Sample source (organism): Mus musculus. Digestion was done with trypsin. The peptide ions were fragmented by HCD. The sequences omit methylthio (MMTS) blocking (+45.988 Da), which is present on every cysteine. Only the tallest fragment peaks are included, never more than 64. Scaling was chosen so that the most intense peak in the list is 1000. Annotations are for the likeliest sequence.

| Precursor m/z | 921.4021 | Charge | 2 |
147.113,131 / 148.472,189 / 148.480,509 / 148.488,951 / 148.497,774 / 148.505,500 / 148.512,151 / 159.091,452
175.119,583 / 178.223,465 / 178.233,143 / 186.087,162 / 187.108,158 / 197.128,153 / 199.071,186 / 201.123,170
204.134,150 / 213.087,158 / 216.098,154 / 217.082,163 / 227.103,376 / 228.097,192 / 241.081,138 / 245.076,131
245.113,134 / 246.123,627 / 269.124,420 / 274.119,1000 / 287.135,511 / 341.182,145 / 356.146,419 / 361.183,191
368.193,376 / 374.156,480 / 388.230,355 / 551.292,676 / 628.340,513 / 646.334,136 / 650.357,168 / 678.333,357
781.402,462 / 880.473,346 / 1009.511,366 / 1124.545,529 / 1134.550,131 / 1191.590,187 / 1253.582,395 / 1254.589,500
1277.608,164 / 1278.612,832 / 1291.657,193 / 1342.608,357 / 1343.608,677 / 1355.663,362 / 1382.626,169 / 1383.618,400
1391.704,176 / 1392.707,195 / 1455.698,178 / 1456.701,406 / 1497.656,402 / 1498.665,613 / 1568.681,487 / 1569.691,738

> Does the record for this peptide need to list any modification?
No modifications to list.

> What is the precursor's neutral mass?
1840.790 Da, found by subtracting 1.00728 from the m/z and multiplying the difference by 2.

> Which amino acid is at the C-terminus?
R, that is, arginine.

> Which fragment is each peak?
175.12 (y1), 388.23 (y4), 551.29 (y5), 650.36 (y6), 781.40 (y7), 880.47 (y8), 1009.51 (y9), 1124.55 (y10), 1253.58 (y11), 1382.63 (y12), 1497.66 (y13), 1568.68 (y14), 274.12 (b2), 246.12 (a2), 159.09 (immonium W), 1254.59 (y11 M+1), 1498.67 (y13 M+1), 1569.69 (y14 M+1)

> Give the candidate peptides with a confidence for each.
SWADEEDEVMVYGGVR - 99%

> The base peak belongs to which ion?
At m/z 274.119: b2, corresponding to the first 2 residues (SW), charge 1+.

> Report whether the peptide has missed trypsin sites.
No, none.

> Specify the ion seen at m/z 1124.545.
The peak at m/z 1124.545 is assigned to y10, which represents the last 10 residues (DEVMVYGGVR), charge 1+.

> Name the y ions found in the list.
y1, y4, y5, y6, y7, y8, y9, y10, y11, y12, y13 and y14.